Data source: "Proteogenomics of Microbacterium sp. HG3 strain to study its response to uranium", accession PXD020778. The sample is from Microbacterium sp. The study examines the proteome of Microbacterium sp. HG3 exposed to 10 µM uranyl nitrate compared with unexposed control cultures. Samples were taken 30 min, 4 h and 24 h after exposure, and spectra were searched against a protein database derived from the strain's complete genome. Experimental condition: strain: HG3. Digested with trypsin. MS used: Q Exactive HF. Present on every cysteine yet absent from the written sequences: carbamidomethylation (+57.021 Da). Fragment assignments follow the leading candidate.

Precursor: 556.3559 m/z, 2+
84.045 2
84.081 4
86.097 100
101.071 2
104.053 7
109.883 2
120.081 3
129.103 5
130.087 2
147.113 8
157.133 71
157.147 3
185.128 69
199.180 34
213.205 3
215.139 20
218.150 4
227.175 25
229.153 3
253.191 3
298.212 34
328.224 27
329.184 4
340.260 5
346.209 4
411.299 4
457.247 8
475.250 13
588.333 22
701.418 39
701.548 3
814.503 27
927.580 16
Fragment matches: 84.045 (imm. E-H2O), 84.081 (imm. K-NH3), 86.097 (imm. L/I), 101.071 (imm. Q), 129.103 (y1-H2O), 130.087 (y1-NH3), 147.113 (y1), 157.133 (a2), 185.128 (b2), 199.180 (internal IL-CO), 218.150 (y2), 227.175 (internal IL), 298.212 (b3), 329.184 (y3-NH3), 340.260 (internal ILI), 346.209 (y3), 411.299 (b4), 475.250 (y4), 588.333 (y5), 701.418 (y6), 814.503 (y7), 927.580 (y8)
Top hit: AILILLEQAK (99%)
PTMs: none | Formula: C52H94N12O14 | Calculated monoisotopic mass: 1110.7012 Da | Matched intensity: 86% | Cleavages seen: 8 of 9 | Neutral mass: 1110.697 Da